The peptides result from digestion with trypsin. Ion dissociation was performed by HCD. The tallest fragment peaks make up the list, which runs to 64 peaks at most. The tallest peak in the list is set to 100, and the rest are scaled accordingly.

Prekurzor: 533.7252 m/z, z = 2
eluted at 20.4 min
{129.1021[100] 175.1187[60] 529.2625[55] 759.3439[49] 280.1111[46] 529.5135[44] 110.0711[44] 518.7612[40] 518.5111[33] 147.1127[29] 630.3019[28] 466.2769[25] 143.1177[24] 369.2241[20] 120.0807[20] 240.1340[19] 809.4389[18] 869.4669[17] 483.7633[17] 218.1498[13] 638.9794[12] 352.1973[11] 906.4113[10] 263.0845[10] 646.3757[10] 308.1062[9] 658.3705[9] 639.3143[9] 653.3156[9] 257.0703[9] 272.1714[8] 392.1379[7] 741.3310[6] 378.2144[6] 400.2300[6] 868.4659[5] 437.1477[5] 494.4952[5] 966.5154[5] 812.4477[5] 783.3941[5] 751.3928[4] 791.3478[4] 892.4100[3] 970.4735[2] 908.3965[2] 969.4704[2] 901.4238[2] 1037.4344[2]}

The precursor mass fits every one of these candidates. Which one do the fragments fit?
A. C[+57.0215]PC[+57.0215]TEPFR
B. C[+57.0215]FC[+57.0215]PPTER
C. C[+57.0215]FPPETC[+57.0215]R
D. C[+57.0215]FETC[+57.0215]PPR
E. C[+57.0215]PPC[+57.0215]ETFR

Best fit: D
How many b and y ions does each candidate match? 2 for A, 4 for B, 4 for C, 8 for D and 2 for E.

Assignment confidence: confident, 99%
Ion assignments: {"120.0807": "imm. F", "175.1187": "y1", "272.1714": "y2", "280.1111": "a2", "308.1062": "b2", "352.1973": "y3-NH3", "369.2241": "y3", "437.1477": "b3", "630.3019": "y5", "741.3310": "y6-H2O", "759.3439": "y6", "906.4113": "y7"}